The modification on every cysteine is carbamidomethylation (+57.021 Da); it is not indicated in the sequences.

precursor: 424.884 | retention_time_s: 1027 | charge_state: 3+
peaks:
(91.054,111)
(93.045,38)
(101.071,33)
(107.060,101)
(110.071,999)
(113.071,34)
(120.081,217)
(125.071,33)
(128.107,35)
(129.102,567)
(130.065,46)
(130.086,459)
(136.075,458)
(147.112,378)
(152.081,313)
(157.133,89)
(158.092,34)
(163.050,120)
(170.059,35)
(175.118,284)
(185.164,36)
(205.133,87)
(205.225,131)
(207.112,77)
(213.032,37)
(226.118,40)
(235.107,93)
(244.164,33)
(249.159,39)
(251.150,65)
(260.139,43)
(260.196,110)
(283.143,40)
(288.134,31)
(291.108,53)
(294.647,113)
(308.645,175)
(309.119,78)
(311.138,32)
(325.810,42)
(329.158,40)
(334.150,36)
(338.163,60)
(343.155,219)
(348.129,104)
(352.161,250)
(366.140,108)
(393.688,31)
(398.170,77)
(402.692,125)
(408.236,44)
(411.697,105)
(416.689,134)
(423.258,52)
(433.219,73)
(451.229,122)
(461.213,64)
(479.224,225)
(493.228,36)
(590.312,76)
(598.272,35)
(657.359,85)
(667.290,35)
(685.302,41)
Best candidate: not identified
Precursor neutral mass: 1271.630 Da

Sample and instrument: The sample was obtained from Mus musculus. Digestion of the proteins employed trypsin. Run on Q Exactive, fragmented with HCD.